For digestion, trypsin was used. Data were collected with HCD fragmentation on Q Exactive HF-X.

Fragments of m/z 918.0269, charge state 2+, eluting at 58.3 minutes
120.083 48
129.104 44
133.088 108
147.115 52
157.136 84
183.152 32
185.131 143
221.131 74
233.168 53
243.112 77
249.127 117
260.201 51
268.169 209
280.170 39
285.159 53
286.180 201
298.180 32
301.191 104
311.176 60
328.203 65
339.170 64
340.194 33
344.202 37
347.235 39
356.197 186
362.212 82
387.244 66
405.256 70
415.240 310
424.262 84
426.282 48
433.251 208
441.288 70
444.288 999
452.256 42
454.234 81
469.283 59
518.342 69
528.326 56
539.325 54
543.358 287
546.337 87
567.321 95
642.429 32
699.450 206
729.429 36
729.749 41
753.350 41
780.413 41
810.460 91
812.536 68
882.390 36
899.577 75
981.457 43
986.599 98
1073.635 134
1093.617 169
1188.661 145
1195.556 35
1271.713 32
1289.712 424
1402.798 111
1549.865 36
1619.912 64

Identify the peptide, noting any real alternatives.
ALTFITDSSSIGVVPSIK
Reliability: 0.99

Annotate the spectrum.
* 147.115 = y1
* 260.201 = y2
* 347.235 = y3
* 444.288 = y4
* 543.358 = y5
* 642.429 = y6
* 699.450 = y7
* 812.536 = y8
* 899.577 = y9
* 986.599 = y10
* 1073.635 = y11
* 1188.661 = y12
* 1289.712 = y13
* 1402.798 = y14
* 1549.865 = y15
* 185.131 = b2
* 286.180 = b3
* 433.251 = b4
* 546.337 = b5
* 129.104 = y1-H2O
* 1271.713 = y13-H2O
* 268.169 = b3-H2O
* 415.240 = b4-H2O
* 528.326 = b5-H2O
* 157.136 = a2
* 405.256 = a4
* 518.342 = a5
* 221.131 = internal TF-CO
* 249.127 = internal TF
* 280.170 = internal PSI-H2O
* 298.180 = internal PSI
* 344.202 = internal LTF-H2O
* 362.212 = internal LTF
* 120.083 = F immonium

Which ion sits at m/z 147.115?
m/z 147.115 = y1; the last residue (K), charge 1+.